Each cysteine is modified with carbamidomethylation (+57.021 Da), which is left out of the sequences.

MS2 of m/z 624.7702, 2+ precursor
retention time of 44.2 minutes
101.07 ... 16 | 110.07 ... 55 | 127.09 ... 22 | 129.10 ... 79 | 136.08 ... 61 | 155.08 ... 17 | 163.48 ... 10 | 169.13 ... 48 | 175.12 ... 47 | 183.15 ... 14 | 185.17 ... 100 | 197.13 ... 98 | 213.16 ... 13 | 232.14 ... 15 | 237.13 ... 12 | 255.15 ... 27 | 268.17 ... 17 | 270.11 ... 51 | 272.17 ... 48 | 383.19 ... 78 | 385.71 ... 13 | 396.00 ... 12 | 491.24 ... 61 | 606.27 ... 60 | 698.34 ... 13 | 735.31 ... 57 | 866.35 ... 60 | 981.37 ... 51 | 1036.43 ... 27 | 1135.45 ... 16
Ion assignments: 175.12: y(1), 232.14: y(2), 491.24: y(4), 606.27: y(5), 735.31: y(6), 866.35: y(7), 981.37: y(8), 197.13: b(2), 268.17: b(3), 383.19: b(4), 169.13: a(2)
ID: (+26)-LGADMEDVCGR
Match confidence: 85%
Alternative assignments: none of these - 15%
Modifications: an acetaldehyde adduct on the N-terminus
Monoisotopic mass: 1247.5275 Da
Matched intensity: 49%
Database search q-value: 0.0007
Stretches of unproven order: L1-G2, V8-C9

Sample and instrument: This sample is of Homo sapiens origin. The proteins had been digested by trypsin. The experiment used Q Exactive HF as its mass spectrometer.